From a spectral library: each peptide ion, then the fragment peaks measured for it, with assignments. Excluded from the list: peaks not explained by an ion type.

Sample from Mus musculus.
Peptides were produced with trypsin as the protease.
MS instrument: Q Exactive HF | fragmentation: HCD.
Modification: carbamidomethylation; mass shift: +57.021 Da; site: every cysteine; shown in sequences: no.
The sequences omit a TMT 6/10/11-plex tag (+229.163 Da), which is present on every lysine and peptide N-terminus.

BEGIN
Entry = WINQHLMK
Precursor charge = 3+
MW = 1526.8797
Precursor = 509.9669
Product m/z    rel. int.      Ion
============================================
230.170        999            intact tag
376.275        356            y_1
388.254        84             a_1
416.249        291            b_1
501.339        43             a_2
507.316        406            y_2
529.334        207            b_2
615.381        36             a_3
620.401        185            y_3
643.377        260            b_3
743.440        116            a_4
754.409        21             b_4-NH3
757.459        22             y_4
771.435        188            b_4
END
Assignment confidence: very high, 99%

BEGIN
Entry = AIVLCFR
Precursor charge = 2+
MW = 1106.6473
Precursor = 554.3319
Product m/z    rel. int.      Ion
============================================
120.081        701            imm. F
133.043        403            imm. C(cam)
158.092        343            y_1-NH3
175.119        717            y_1
185.165        64             int IV-CO
213.160        177            int IV
230.170        807            intact tag
246.127        37             int LC-CO
273.212        315            a_1
274.122        167            int LC
280.111        332            int CF-CO
301.207        631            b_1
305.161        245            y_2-NH3
308.106        134            int CF
322.187        218            y_2
373.190        94             int VLC
386.297        106            a_2
414.291        858            b_2
465.191        276            y_3-NH3
482.218        75             y_3
485.365        126            a_3
513.360        999            b_3
578.276        100            y_4-NH3
595.302        105            y_4
598.450        39             a_4
626.444        582            b_4
694.370        186            y_5
758.479        102            a_5
786.475        79             b_5
807.454        115            y_6
END
Assignment confidence: very high, 99%

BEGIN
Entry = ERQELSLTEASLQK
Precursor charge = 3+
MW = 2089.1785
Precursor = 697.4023
Product m/z    rel. int.      Ion
============================================
173.129        215            int LS-CO
201.123        113            int LS
203.103        69             int TE-CO
230.170        999            intact tag
231.098        159            int TE
244.158        34             y_2-NH3(2+)
329.182        62             int SLQ
359.213        67             b_1
376.276        855            y_1
386.711        201            b_4(2+)
477.764        83             b_6-H2O(2+)
486.323        33             y_2-H2O
486.769        324            b_6(2+)
487.308        233            y_2-NH3
498.287        71             b_2-NH3
504.335        660            y_2
515.315        63             b_2
543.311        191            b_7(2+)
584.831        202            b_8-H2O(2+)
593.836        155            b_8(2+)
617.419        347            y_3
626.346        128            b_3-NH3
658.357        286            b_9(2+)
693.877        87             b_10(2+)
704.451        401            y_4
728.387        92             b_11-H2O(2+)
737.391        35             b_11(2+)
755.389        230            b_4-NH3
772.416        109            b_4
775.488        208            y_5
868.473        96             b_5-NH3
885.498        81             b_5
904.530        96             y_6
944.536        81             a_6
955.507        107            b_6-NH3
972.532        165            b_6
1005.578       66             y_7
1057.620       136            a_7
1085.614       66             b_7
END
Assignment confidence: very high, 99%

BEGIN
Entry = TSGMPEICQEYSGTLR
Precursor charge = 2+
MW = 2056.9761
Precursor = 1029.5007
Product m/z    rel. int.      Ion
============================================
133.043        191            imm. C(cam)
158.093        92             y_1-NH3
175.119        459            y_1
230.170        999            intact tag
271.176        76             y_2-NH3
303.223        255            a_1
331.218        343            b_1
340.187        116            int PEI
390.255        50             a_2
418.139        103            int CQE
418.250        286            b_2
446.271        61             y_4
475.272        852            b_3
533.304        51             y_5
578.318        475            a_4
606.312        440            b_4
696.367        69             y_6
832.406        262            b_6
945.490        88             b_7
1113.496       71             y_9
END
Assignment confidence: very high, 99%